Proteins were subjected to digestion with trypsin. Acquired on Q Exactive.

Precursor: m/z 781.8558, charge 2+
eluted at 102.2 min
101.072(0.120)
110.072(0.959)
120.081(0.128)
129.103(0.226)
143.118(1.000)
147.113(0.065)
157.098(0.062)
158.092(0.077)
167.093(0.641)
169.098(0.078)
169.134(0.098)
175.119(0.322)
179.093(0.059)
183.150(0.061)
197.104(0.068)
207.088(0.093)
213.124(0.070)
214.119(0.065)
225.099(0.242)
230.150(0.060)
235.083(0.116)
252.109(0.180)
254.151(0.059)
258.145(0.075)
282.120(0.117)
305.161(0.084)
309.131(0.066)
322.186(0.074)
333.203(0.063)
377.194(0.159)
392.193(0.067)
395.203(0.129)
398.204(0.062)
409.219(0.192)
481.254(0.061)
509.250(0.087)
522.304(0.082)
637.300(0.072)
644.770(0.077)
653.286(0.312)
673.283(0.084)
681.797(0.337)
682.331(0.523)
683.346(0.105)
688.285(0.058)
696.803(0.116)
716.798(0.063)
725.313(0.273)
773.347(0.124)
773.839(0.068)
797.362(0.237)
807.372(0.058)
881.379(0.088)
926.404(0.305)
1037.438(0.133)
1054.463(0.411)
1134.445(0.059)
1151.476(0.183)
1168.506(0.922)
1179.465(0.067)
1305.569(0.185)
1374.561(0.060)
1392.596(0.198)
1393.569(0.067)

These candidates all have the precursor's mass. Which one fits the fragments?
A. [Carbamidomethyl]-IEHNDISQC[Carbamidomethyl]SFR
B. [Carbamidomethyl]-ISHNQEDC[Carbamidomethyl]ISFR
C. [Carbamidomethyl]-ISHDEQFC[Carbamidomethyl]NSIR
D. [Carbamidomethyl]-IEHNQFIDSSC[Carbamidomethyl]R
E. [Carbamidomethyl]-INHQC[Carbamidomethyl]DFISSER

Choice B ([Carbamidomethyl]-ISHNQEDC[Carbamidomethyl]ISFR).

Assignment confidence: 0.90
Ion assignments: a1 = 143.118, imm. H = 110.072, y9 = 1168.506, y5 = 682.331, y8 = 1054.463, y1 = 175.119, y10 2+ = 653.286, y7 = 926.404, SH internal = 225.099, y6 = 797.362, y11 = 1392.596, y3 = 409.219, y10 = 1305.569, y9-NH3 = 1151.476, HN internal = 252.109, b3-H2O = 377.194, y8-NH3 = 1037.438, b3 = 395.203, imm. F = 120.081, precursor-NH3 2+ = 773.347, imm. Q = 101.072, y11 2+ = 696.803, SH-H2O internal = 207.088, b7 = 881.379, b4 = 509.250, y2-NH3 = 305.161, y4 = 522.304, y10-NH3 2+ = 644.770, y1-NH3 = 158.092, b2 = 258.145, y2 = 322.186, b5 = 637.300, SH-CO internal = 197.104, y3-NH3 = 392.193, a4 = 481.254, a2 = 230.150, y11-NH3 2+ = 688.285